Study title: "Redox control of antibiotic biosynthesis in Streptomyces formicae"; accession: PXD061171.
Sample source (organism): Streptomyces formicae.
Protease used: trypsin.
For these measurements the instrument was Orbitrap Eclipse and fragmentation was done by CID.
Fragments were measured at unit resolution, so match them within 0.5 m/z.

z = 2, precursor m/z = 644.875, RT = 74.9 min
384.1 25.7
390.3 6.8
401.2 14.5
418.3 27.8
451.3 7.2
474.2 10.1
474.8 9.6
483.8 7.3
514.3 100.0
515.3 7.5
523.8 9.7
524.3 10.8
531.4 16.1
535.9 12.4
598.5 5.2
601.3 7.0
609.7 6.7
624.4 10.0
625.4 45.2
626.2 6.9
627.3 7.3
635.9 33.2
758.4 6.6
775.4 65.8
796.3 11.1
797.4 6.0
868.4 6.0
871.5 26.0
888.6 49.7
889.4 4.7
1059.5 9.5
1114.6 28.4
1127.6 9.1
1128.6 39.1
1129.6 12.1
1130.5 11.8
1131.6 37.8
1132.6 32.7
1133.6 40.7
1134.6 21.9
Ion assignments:
y3 401.2
y4 514.3
y7 871.5
b1 418.3
b2 531.4
b4 775.4
b5 888.6
b7 1114.6
y3-NH3 384.1
a1 390.3
p-H2O(2+) 635.9
y4 iso1 515.3
b5 iso1 889.4
ID: (tmtpro)-LLDELPER (high, 99%)
Modified residues: a TMTpro tag on the N-terminus
Calculated monoisotopic mass: 1287.7359 Da
Bonds covered: 5 of 7
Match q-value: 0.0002
Protein: 3-oxoacyl-[acyl-carrier protein] reductase (KY5_0201, A0A291Q0H6)
Protein positions: 64-71
Neutral mass: 1287.735 Da
Stretches of unproven order: D3-E4, P6-E7